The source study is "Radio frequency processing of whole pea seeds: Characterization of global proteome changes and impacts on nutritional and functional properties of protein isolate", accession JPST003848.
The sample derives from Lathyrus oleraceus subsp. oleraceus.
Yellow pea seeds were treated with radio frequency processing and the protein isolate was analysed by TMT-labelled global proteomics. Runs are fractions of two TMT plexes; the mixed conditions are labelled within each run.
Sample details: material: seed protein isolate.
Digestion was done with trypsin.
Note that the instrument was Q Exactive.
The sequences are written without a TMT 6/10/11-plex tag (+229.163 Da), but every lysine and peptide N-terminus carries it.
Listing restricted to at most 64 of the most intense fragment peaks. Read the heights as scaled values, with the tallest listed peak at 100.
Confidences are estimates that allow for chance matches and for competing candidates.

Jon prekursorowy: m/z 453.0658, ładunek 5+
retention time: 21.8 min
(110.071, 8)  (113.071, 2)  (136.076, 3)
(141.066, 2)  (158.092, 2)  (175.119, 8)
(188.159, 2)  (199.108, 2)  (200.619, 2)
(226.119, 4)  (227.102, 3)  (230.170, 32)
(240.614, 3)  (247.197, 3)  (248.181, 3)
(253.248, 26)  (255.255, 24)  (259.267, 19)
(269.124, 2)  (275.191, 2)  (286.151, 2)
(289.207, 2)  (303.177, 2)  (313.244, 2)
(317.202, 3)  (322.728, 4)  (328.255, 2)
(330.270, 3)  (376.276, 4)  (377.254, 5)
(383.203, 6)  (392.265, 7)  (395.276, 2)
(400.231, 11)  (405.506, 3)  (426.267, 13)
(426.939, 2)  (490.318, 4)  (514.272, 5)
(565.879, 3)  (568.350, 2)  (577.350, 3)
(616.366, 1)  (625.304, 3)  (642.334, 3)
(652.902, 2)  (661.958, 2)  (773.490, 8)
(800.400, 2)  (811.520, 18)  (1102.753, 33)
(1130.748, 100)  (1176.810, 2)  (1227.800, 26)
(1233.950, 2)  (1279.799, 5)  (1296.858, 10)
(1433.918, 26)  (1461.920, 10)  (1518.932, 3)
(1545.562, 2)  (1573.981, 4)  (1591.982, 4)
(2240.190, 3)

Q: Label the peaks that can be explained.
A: 175.119 = y1+, 303.177 = y2+, 400.231 = y3+, 200.619 = y3++, 514.272 = y4+, 642.334 = y5+, 800.400 = y7+, 322.728 = b2++, 773.490 = b3+, 1130.748 = b4+, 565.879 = b4++, 1227.800 = b5+, 1461.920 = b7+, 1518.932 = b8+, 158.092 = y1-NH3+, 286.151 = y2-NH3+, 383.203 = y3-NH3+, 625.304 = y5-NH3+, 1102.753 = a4+, 1433.918 = a7+, 226.119 = int(PQ), 110.071 = immonium H, 230.170 = cleaved tag

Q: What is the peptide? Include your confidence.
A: KGEKPPHGTQNPQR, high, 99%

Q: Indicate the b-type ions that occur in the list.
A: b2, b3, b4, b5, b7 and b8.

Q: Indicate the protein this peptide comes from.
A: THIF-type NAD/FAD binding fold domain-containing protein (KIW84_053544, A0A9D4WT99, Pisum sativum), residues 459 to 472 (not unique: other genes encoding it, 7).